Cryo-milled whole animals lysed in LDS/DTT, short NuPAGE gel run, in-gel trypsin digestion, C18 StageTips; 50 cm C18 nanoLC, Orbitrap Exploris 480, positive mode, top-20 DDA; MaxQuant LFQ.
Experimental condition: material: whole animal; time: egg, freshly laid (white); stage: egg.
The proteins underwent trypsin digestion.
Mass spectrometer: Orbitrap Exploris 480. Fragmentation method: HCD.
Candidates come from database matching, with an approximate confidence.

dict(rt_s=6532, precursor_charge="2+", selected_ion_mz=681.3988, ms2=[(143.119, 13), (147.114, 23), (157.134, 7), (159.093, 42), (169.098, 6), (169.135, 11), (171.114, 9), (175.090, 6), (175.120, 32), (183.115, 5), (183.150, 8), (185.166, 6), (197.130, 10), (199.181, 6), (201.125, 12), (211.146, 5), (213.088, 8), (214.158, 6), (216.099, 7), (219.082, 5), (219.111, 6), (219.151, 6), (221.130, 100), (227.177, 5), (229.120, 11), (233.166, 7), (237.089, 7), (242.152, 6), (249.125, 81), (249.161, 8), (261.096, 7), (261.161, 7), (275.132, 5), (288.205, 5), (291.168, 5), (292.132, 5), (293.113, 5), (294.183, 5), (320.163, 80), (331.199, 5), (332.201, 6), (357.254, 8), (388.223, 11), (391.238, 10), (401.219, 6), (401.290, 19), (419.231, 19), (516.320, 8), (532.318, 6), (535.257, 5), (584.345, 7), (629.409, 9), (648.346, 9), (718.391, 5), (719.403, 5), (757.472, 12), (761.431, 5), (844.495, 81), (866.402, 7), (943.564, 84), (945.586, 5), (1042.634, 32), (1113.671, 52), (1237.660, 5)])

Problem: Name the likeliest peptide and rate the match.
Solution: TFAVVSQLDLIR
Chance of being right: 0.99
Other possibilities: none

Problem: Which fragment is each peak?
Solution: 221.130: a(2)+, 943.564: y(8)+, 249.125: b(2)+, 844.495: y(7)+, 320.163: b(3)+, 1113.671: y(10)+, 1042.634: y(9)+, 175.120: y(1)+, 401.290: y(3)+, 419.231: b(4)+, 143.119: int(AV-CO), 201.125: int(LD-CO), 229.120: int(LD), 391.238: a(4)+, 629.409: y(5)+, 171.114: int(AV), 516.320: y(4)+, 216.099: int(SQ), 199.181: int(LI-CO), 214.158: int(QL-CO), 401.219: b(4)-H2O+, 242.152: int(QL), 227.177: int(LI), 288.205: y(2)+

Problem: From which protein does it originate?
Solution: EGF-like domain-containing protein (A0A8R2LZJ4), residues 2079 to 2090; number of other genes with the same peptide: 1.

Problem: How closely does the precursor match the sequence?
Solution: Theory gives m/z 681.3930; the error is then +8.5 ppm.

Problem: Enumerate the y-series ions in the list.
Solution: y1, y2, y3, y4, y5, y7, y8, y9 and y10.